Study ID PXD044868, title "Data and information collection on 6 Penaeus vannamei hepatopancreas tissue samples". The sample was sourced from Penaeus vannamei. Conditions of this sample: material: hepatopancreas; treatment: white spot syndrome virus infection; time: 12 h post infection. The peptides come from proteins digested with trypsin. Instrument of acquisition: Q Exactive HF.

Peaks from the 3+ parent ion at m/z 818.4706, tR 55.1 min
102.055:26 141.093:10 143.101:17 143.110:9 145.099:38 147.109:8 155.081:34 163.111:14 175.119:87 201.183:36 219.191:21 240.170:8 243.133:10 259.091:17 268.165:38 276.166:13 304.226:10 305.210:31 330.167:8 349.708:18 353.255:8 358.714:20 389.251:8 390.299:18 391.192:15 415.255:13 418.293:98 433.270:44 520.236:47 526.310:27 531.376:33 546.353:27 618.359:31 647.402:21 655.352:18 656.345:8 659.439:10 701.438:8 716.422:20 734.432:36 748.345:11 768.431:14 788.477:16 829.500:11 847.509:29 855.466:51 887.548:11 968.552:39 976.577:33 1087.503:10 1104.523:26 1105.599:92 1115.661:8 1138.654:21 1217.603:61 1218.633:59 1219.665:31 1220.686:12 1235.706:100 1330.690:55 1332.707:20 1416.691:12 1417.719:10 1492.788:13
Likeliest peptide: [iTRAQ8plex]-QITSLEELPGLLSLEHITR - 0.99
PTMs: an iTRAQ 8-plex tag on the N-terminus
Formula: C102[13C]7H185N28[15N]O34
Monoisotopic mass: 2452.3844 Da
Mass error: +2.3 ppm
Intensity explained: 51%
Cleavages seen: 16 of 18
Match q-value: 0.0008
Precursor neutral mass: 2452.390 Da
Stretches of unproven order: G10-L11
Peaks accounted for:
- imm(E), 102.06
- int. PG, 155.08
- y1, 175.12
- int. LE, 243.13
- int. EE, 259.09
- int. LPG, 268.17
- y2, 276.17
- cleaved tag, 305.21
- int. SLE, 330.17
- y3, 389.25
- int. ITSL, 415.26
- b1, 433.27
- y4, 526.31
- b2, 546.35
- y11++, 618.36
- b3, 647.40
- y5, 655.35
- b4-H2O, 716.42
- b4, 734.43
- y6, 768.43
- b5-H2O, 829.50
- b5, 847.51
- y7, 855.47
- y8, 968.55
- b7, 1105.60
- y10, 1138.65
- y11, 1235.71